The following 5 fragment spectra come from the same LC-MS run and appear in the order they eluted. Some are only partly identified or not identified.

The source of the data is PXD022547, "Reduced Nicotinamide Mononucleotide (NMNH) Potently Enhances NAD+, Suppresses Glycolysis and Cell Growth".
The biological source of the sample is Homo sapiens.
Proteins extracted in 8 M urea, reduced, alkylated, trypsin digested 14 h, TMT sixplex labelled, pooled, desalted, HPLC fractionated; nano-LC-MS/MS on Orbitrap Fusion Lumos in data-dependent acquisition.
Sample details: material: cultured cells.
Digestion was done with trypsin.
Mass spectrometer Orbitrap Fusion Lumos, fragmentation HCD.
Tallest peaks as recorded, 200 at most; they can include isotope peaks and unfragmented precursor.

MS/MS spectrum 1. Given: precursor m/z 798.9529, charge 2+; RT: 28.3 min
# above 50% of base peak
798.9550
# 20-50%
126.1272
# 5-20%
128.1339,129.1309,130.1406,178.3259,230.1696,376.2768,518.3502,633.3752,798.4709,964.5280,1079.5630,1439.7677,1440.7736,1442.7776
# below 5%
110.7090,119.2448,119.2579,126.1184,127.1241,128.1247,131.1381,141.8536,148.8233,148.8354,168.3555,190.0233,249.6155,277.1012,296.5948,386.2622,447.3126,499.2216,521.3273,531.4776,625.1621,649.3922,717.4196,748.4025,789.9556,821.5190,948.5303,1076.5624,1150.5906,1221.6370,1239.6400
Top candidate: YK[TMT6plex]QSLDDAAK[TMT6plex]
Confidence: near certain
Protein: Desmoplakin (DSP, P15924); Measured neutral mass: 1595.891 Da
Assigned peaks: precursor++ at 798.9550, reporter ion at 126.1272, reporter ion at 128.1339, reporter ion at 129.1309, reporter ion at 130.1406, tag ion at 230.1696, b7 at 1079.5630, y3 at 518.3502, y4 at 633.3752, b6 at 964.5280, y1 at 376.2768, precursor-H2O++ at 789.9556, b2 at 521.3273, y5 at 748.4025, y2 at 447.3126, reporter ion at 131.1381, reporter ion at 127.1241, b8 at 1150.5906, b9 at 1221.6370, b3 at 649.3922, y7 at 948.5303, y9++ at 717.4196, reporter ion at 126.1184, reporter ion at 128.1247

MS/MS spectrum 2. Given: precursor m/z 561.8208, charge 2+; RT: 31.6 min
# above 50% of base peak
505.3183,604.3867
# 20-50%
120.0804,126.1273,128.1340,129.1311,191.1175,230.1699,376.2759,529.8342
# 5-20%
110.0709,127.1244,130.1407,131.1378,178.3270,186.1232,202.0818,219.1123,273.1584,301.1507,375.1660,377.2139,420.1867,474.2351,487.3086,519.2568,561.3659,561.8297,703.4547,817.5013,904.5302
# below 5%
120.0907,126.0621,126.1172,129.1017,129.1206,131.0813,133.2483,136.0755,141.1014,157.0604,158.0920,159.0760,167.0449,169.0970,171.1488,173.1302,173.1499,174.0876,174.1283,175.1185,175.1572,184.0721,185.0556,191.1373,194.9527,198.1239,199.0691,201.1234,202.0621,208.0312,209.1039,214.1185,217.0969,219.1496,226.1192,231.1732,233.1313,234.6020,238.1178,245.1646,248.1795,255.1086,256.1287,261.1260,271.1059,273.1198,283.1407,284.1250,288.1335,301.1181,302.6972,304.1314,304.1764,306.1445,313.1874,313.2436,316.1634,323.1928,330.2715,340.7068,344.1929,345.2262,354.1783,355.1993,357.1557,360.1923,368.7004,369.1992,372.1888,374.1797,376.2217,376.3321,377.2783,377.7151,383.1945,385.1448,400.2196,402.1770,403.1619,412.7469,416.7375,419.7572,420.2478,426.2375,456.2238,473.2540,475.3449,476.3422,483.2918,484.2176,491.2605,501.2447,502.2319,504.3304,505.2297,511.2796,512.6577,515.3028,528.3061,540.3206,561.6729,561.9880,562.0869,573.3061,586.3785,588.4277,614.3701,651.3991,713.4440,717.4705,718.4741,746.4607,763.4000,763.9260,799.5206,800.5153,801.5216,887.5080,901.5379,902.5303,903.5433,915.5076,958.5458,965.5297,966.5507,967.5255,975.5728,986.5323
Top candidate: FASNVVEK[TMT6plex]
Confidence: near certain
Measured neutral mass: 1121.627 Da
Assigned peaks: y3 at 604.3867, y2 at 505.3183, y1 at 376.2759, Imm-F at 120.0804, reporter ion at 126.1273, reporter ion at 128.1340, tag ion at 230.1699, a2 at 191.1175, reporter ion at 129.1311, y4 at 703.4547, reporter ion at 130.1407, internal SN at 202.0818, reporter ion at 127.1244, b2 at 219.1123, y6 at 904.5302, y2-H2O at 487.3086, internal SNV at 301.1507, y5 at 817.5013, reporter ion at 131.1378, internal NV-CO at 186.1232, b5 at 519.2568, b4 at 420.1867, b4-H2O at 402.1770, b3-H2O at 288.1335, b3 at 306.1445, internal ASNV at 372.1888, b4-NH3 at 403.1619, internal ASN at 273.1198, y1 M+1 at 377.2783, a5 at 491.2605, internal NV at 214.1185, y6-NH3 at 887.5080, internal ASN-H2O at 255.1086, y7 at 975.5728, y3-H2O at 586.3785, b5-NH3 at 502.2319, internal SN-H2O at 184.0721, internal SNV-H2O at 283.1407, internal AS at 159.0760, internal SNVV at 400.2196, internal SN-CO at 174.0876, b5-H2O at 501.2447, y7-NH3 at 958.5458, tag ion M+1 at 231.1732, internal NVV at 313.1874, internal AS-CO at 131.0813, reporter ion at 126.1172

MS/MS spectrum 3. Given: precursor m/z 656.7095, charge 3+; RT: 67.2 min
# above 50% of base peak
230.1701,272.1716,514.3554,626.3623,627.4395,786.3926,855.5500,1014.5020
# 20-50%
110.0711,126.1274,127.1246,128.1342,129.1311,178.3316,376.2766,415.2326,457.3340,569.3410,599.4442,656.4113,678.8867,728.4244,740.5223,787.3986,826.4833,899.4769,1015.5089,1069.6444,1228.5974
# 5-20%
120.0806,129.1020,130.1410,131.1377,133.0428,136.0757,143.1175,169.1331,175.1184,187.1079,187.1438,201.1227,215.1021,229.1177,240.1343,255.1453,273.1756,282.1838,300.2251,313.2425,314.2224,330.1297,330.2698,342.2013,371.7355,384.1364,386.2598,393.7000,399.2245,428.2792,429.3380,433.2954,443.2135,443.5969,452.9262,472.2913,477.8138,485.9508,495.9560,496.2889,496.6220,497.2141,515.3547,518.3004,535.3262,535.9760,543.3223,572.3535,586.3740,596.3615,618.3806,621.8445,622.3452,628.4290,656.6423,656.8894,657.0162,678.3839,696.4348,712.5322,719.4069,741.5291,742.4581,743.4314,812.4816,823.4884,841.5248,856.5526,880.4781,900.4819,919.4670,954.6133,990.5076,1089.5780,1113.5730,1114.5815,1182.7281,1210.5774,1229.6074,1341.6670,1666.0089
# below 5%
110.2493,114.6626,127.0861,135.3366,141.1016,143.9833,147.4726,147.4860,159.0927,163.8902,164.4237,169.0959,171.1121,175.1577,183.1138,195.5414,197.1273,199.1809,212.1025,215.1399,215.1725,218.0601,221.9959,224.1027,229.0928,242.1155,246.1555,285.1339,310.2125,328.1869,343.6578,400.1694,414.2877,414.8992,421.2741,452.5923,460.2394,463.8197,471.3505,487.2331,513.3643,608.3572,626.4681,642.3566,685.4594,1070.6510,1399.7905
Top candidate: K[TMT6plex]VGILDVDLC[Carbamidomethyl]GPSIPR
Confidence: near certain
Protein: Cytosolic Fe-S cluster assembly factor NUBP2 (NUBP2, Q9Y5Y2); Measured neutral mass: 1967.107 Da
Assigned peaks: y7 at 786.3926, b4 at 627.4395, y9 at 1014.5020, b3 at 514.3554, y6 at 626.3623, y2 at 272.1716, tag ion at 230.1701, b6 at 855.5500, y8 at 899.4769, y5 at 569.3410, a4 at 599.4442, y11 at 1228.5974, b2 at 457.3340, b8 at 1069.6444, reporter ion at 127.1246, b5 at 740.5223, y9 M+1 at 1015.5089, reporter ion at 129.1311, reporter ion at 128.1342, y7 M+1 at 787.3986, reporter ion at 126.1274, y10 at 1113.5730, y1 at 175.1184, reporter ion at 130.1410, y2-NH3 at 255.1453, internal LD at 229.1177, b6++ at 428.2792, internal DVD at 330.1297, internal GI-CO at 143.1175, internal SI at 201.1227, internal DV-CO at 187.1079, b9 at 1182.7281, reporter ion at 131.1377, b6 M+1 at 856.5526, y8 M+1 at 900.4819, b7 at 954.6133, y11 M+1 at 1229.6074, internal DV at 215.1021, a1 at 330.2698, b7++ at 477.8138, b4++ at 314.2224, y4 at 472.2913, Imm-C(cam) at 133.0428, a2 at 429.3380, b3 M+1 at 515.3547, b8++ at 535.3262, internal LDVD at 443.2135, y2 M+1 at 273.1756, y10 M+1 at 1114.5815, internal ILD at 342.2013, y11-H2O at 1210.5774, y7++ at 393.7000, b5 M+1 at 741.5291, a5 at 712.5322, internal GILD at 399.2245, b8 M+1 at 1070.6510, b11 at 1399.7905, internal LDV at 328.1869, y6-H2O at 608.3572, internal GPS-H2O at 224.1027, internal GPS at 242.1155, internal SI-H2O at 183.1138, internal GI at 171.1121, internal C[Carbamidomethyl]G at 218.0601

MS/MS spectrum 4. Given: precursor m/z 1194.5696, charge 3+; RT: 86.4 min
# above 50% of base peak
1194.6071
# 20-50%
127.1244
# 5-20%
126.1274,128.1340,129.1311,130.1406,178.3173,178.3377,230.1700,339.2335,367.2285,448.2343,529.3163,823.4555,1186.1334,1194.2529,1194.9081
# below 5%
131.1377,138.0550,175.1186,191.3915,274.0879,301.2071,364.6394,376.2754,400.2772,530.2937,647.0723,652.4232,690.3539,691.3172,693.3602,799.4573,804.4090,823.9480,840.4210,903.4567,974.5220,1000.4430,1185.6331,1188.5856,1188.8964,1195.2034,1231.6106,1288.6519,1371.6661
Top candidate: [TMT6plex]-HYYFC[Carbamidomethyl]MMTEAEQDK[TMT6plex]WQAVLQDC[Carbamidomethyl]IR selected as M+1
Confidence: near certain
Protein: Protein Niban 2 (NIBAN2, Q96TA1); Measured neutral mass: 3580.687 Da (M+1 peak)
Assigned peaks: reporter ion at 127.1244, tag ion at 230.1700, reporter ion at 128.1340, reporter ion at 126.1274, b1 at 367.2285, y3 at 448.2343, y11++ at 823.4555, reporter ion at 129.1311, reporter ion at 130.1406, a1 at 339.2335, y1 at 175.1186, y6 at 804.4090, b2 at 530.2937, y10 at 1288.6519, y8 at 974.5220, b3 at 693.3602, y5 at 691.3172, b5 at 1000.4430, b4 at 840.4210, reporter ion at 131.1377, y7 at 903.4567

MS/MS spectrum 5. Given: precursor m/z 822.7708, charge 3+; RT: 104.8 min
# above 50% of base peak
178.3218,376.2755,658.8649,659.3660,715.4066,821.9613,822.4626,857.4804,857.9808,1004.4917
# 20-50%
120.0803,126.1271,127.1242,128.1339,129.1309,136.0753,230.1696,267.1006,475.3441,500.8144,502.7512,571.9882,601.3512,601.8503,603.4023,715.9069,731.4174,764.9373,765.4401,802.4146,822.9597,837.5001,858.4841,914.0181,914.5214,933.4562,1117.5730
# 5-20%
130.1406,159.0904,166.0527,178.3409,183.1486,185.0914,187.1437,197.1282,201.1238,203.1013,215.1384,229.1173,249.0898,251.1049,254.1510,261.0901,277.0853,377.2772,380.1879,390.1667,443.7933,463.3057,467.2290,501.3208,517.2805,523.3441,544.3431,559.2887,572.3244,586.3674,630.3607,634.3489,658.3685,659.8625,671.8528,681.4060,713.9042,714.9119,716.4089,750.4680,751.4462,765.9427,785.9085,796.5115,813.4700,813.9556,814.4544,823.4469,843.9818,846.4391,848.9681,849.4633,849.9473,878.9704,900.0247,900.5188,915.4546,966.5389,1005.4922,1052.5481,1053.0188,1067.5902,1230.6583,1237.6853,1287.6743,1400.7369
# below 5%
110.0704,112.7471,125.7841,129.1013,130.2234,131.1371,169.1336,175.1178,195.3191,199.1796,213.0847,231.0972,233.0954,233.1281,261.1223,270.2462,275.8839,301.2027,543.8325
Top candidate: [TMT6plex]-ALK[TMT6plex]N[Deamidated]NSNDIVNAIMELTM[Oxidation]
Confidence: likely
Next best: [TMT6plex]-ALK[TMT6plex]NN[Deamidated]SNDIVNAIMELTM[Oxidation] (long shot)
Same sequence; the site is what is uncertain.
Protein: Nascent polypeptide-associated complex subunit alpha (NACA, Q13765); Measured neutral mass: 2465.291 Da
Assigned peaks (best match): b12++ M+1 at 857.9808, b12++ at 857.4804, b8++ at 658.8649, b8++ M+1 at 659.3660, b9++ at 715.4066, b10++ M+1 at 765.4401, tag ion at 230.1696, reporter ion at 127.1242, reporter ion at 128.1339, b9++ M+1 at 715.9069, b10++ at 764.9373, b13++ M+1 at 914.5214, b13++ at 914.0181, reporter ion at 126.1271, b5++ at 500.8144, reporter ion at 129.1309, b12++ M+2 at 858.4841, y2 at 267.1006, b7++ at 601.3512, b7++ M+1 at 601.8503, y1 at 166.0527, reporter ion at 130.1406, b12-NH3++ M+1 at 849.4633, b10++ M+2 at 765.9427, b12-NH3++ at 848.9681, b9++ M+2 at 716.4089, b8++ M+2 at 659.8625, y2-CH4SO at 203.1013, y2-H2O at 249.0898, b4++ at 443.7933, b5++ M+1 at 501.3208, y3 at 380.1879, b1 at 301.2027, reporter ion at 131.1371